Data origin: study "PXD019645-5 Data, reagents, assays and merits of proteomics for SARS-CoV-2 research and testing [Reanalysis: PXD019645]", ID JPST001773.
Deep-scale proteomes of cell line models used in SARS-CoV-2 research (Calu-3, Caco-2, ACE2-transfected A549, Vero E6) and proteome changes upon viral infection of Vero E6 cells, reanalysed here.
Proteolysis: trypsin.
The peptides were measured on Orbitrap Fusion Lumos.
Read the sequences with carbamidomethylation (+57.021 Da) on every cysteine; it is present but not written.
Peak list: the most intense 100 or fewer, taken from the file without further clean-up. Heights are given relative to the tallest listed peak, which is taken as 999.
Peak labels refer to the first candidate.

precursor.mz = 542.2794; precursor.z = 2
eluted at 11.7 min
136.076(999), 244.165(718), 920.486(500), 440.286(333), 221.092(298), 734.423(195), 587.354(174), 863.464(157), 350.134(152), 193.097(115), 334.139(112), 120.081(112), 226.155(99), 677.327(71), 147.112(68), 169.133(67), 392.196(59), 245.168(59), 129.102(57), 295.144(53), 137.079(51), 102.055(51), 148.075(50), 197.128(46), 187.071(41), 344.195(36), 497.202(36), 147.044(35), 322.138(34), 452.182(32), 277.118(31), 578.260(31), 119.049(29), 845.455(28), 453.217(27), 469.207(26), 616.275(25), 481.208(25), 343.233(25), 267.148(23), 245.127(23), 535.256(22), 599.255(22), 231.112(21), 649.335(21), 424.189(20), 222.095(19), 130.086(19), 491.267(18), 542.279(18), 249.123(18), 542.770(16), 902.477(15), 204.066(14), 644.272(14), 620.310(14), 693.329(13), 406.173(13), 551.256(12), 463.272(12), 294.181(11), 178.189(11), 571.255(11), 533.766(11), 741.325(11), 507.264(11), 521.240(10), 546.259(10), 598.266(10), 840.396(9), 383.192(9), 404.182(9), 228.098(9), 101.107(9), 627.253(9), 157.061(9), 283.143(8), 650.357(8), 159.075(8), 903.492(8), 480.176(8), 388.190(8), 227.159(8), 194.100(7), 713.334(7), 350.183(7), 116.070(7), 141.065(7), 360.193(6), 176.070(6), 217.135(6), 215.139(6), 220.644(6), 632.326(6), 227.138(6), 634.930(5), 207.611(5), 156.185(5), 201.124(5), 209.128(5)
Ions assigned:
imm K 101.107
imm E 102.055
imm F 120.081
y(1)-H2O+ 129.102
y(1)-NH3+ 130.086
imm Y 136.076
imm Y 13C 137.079
y(1)+ 147.112
internal-GE-CO 159.075
internal-PV-CO 169.133
internal-GE 187.071
a(2)+ 193.097
a(2)+ 13C 194.100
internal-PV 197.128
internal-FP-CO 217.135
y(4)++ 220.644
b(2)+ 221.092
b(2)+ 13C 222.095
y(2)-H2O+ 226.155
y(2)-NH3+ 227.138
y(2)-H2O+ 13C 227.159
y(2)+ 244.165
internal-FP 245.127
y(2)+ 13C 245.168
internal-EF-CO 249.123
internal-FF-CO 267.148
internal-EF 277.118
y(5)++ 294.181
internal-FF 295.144
a(3)+ 322.138
internal-GEF 334.139
y(3)+ 343.233
internal-FPV 344.195
b(3)+ 350.134
internal-FFP 392.196
internal-EFF-H2O 406.173
internal-EFF 424.189
y(4)+ 440.286
a(4)+ 469.207
internal-GEFF 481.208
internal-FFPV 491.267
b(4)+ 497.202
internal-EFFP 521.240
prec-NH3++ 533.766
prec++ 542.279
y(5)+ 587.354
a(5)+ 616.275
b(5)+ 644.272
y(6)+ 734.423
b(6)+ 741.325
b(7)+ 840.396
y(7)-H2O+ 845.455
y(7)+ 863.464
y(8)-H2O+ 902.477
y(8)+ 920.486
Proposed sequence: YGEFFPVPK (very strong)
Molecular formula: C55H74N10O13
Calculated mass: 1082.5437 Da
Intensity explained: 89%
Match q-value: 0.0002